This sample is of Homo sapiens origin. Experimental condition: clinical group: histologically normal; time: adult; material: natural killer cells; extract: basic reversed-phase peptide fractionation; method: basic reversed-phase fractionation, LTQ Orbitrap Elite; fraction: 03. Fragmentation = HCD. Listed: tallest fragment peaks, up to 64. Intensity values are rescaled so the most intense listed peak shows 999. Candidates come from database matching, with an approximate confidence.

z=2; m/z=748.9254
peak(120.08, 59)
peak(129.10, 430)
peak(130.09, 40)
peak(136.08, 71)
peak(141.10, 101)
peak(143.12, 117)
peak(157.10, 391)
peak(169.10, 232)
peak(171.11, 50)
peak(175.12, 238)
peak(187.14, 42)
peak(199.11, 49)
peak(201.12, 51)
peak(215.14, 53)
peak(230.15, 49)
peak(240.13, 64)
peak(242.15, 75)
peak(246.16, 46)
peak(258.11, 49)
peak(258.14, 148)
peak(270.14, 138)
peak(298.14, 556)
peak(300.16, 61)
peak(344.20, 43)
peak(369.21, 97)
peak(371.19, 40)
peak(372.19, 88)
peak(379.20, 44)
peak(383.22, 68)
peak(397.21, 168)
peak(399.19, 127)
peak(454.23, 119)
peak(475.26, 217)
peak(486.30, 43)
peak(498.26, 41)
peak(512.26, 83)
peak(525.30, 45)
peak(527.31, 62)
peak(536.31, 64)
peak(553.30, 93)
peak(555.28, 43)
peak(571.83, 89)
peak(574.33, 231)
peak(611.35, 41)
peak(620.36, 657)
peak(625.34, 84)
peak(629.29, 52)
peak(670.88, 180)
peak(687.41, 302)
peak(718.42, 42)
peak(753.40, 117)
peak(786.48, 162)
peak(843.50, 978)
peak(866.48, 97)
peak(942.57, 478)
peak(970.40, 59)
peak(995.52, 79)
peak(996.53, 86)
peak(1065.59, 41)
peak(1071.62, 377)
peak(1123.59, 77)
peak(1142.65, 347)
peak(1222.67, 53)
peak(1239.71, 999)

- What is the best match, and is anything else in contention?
  (carb)-ITPAEVGVLVGKDR [0.99]

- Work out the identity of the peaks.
  1239.71 y12; 843.50 y8; 620.36 y12^2; 298.14 internal PAE; 942.57 y9; 129.10 a1; 157.10 b1; 1071.62 y10; 1142.65 y11; 687.41 y6; 175.12 y1; 169.10 internal PA; 574.33 y5; 475.26 y4; 670.88 y13^2; 397.21 internal PAEV; 786.48 y7; 258.14 b2; 270.14 internal TPA; 399.19 internal TPAE; 454.23 internal PAEVG; 141.10 internal PA-CO; 553.30 internal PAEVGV; 571.83 y11^2; 240.13 b2-H2O; 536.31 y10^2; 527.31 y10-H2O^2; 300.16 internal AEV; 1222.67 y12-NH3; 171.11 internal TP-CO; 199.11 internal TP; 230.15 a2; 555.28 b5; 611.35 y12-H2O^2

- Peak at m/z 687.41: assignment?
  The ion y6 accounts for m/z 687.41: the last 6 residues (LVGKDR), charge 1+.